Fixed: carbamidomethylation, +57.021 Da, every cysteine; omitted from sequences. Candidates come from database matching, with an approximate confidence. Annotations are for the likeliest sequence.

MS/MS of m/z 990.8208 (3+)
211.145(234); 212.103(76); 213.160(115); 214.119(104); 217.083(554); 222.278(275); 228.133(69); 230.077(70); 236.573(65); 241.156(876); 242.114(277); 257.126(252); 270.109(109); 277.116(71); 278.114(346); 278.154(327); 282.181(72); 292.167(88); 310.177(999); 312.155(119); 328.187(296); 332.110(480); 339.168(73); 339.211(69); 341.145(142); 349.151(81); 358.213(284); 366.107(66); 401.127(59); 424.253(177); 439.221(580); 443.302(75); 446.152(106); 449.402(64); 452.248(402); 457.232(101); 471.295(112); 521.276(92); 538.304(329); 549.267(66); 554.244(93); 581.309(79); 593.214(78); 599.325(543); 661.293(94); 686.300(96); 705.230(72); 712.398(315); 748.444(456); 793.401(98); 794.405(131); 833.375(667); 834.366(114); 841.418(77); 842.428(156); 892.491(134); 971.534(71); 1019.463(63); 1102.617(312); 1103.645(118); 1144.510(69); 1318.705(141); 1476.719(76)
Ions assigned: 211.15 -> IP internal | 213.16 -> a2 | 214.12 -> AAA internal | 217.08 -> SE internal | 230.08 -> DN internal | 241.16 -> b2 | 242.11 -> PGS internal | 257.13 -> NAA internal | 278.11 -> YN internal | 278.15 -> y2 | 310.18 -> b3-H2O | 328.19 -> b3 | 332.11 -> SED internal | 339.17 -> PGSP internal | 349.15 -> YNA internal | 358.21 -> PIF internal | 439.22 -> b4-H2O | 446.15 -> SEDN internal | 452.25 -> PGSPI internal | 457.23 -> b4 | 471.30 -> PIFI internal | 521.28 -> y4-NH3 | 538.30 -> y4 | 554.24 -> b5-H2O | 686.30 -> b6 | 748.44 -> y6 | 833.38 -> b7 | 892.49 -> y8 | 971.53 -> y9-H2O | 1102.62 -> y10 | 1144.51 -> b10-H2O | 1318.71 -> y12
ID: [+27.9949]-VLSEDNFESLYNAAASEIPGSPIFIMK
Confidence: low, 40%
Neutral mass: 2969.441 Da

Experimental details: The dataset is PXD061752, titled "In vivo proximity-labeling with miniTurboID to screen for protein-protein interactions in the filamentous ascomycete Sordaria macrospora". Sampled organism(s): Sordaria macrospora. Proximity labeling (BioID) with a smaller miniTurboID biotin ligase was tested in the filamentous fungus Sordaria macrospora, using the STRIPAK interactor SCI1 as bait. Strains expressing SCI1-TurboID, SCI1-miniTurboID (complementing a sci1 deletion) or free TurboID (control) were grown in three biological replicates, and biotinylated proteins were enriched and identified by label-free LC-MS. Sample conditions: material: mycelium, biotin affinity-enriched proteins; medium: Biomalt maize medium. enzyme=trypsin. Data were collected on Q Exactive HF. Fragments with a clear isotope pattern were recalculated as singly charged ions.